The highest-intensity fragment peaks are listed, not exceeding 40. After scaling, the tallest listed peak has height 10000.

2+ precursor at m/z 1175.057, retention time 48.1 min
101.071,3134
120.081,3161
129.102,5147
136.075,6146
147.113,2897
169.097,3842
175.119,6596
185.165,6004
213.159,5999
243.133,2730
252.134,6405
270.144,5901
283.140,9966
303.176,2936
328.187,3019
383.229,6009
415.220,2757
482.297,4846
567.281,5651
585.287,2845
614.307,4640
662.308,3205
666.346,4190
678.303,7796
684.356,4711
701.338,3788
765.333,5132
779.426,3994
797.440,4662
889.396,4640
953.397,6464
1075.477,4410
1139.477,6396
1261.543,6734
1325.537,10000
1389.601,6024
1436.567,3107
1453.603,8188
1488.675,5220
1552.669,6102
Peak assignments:
y11: 1325.537
y12: 1453.603
y5: 678.303
y11-CH4SO: 1261.543
y1: 175.119
y8: 953.397
int PAT-H2O: 252.134
y9: 1139.477
y13: 1552.669
y12-CH4SO: 1389.601
int PATL: 383.229
a2: 185.165
b2: 213.159
int PAT: 270.144
y13-CH4SO: 1488.675
y6: 765.333
int PATLV: 482.297
b7: 684.356
b8: 797.440
y5-CH4SO: 614.307
y8-CH4SO: 889.396
y9-CH4SO: 1075.477
b7-H2O: 666.346
b8-H2O: 779.426
int PA: 169.097
y6-CH4SO: 701.338
imm(Q): 101.071
y12-NH3: 1436.567
b3: 328.187
y2: 303.176
b4: 415.220
Peptide candidates:
* LVDSPATLVQGEWGMSPM[Oxidation]MQR [possible]
* LVDSPATLVQGEWGMSPMM[Oxidation]QR [possible]

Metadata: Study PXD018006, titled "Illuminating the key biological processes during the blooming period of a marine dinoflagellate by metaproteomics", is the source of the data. The material is from Prorocentrum donghaiense. The digesting enzyme was trypsin. MS instrument: Q Exactive HF | fragmentation: HCD.